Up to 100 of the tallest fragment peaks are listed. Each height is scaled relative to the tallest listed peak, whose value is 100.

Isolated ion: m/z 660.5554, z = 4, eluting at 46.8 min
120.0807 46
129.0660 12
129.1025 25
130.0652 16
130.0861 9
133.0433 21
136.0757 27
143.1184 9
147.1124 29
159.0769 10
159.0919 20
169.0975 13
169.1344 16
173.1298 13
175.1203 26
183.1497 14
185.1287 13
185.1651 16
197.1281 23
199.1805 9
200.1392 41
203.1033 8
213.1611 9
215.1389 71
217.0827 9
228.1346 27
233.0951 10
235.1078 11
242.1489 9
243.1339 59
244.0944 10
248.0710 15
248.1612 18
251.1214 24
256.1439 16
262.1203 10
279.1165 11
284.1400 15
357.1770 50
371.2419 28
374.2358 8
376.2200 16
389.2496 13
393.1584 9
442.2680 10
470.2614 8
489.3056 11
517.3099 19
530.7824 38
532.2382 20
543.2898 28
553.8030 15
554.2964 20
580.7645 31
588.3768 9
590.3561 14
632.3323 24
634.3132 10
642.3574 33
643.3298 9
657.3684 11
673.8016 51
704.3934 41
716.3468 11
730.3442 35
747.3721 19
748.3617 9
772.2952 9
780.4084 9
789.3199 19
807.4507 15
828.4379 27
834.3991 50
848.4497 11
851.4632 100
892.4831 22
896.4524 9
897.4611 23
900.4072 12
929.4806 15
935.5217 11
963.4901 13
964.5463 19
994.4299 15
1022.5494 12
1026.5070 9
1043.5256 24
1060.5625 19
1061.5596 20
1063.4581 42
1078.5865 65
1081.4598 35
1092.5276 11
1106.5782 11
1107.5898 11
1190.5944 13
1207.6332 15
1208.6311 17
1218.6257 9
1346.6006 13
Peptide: TTFFHHEYPWIVSC(+57.02)SDDQTIR, almost certain, 99%
Modifications: carbamidomethylation on C14; Monoisotopic mass: 2638.1911 Da; Intensity explained: 27%; Cleavages seen: 14 of 20; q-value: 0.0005; Precursor neutral mass: 2638.192 Da; Order taken from the database: F3-E7, T19-I20
Ion assignments: {"b10^2": 673.80, "y7": 834.40, "immonium F": 120.08, "b8": 1063.46, "y9": 1081.46, "b11^2": 730.34, "b9^2": 580.76, "y3-H2O": 371.24, "immonium Y": 136.08, "y1": 175.12, "y5": 632.33, "immonium C(cam)": 133.04, "b8^2": 532.24, "immonium W": 159.09, "y4": 517.31, "y6": 747.37, "y8": 994.43, "y3": 389.25, "b10": 1346.60, "b7": 900.41, "b2": 203.10}

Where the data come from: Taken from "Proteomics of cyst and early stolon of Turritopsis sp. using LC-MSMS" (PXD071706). Conditions of this sample: organism: Turritopsis sp; material: cyst; treatment: mechanical injury. The digesting enzyme was trypsin. For these measurements the instrument was LTQ Orbitrap and fragmentation was done by HCD.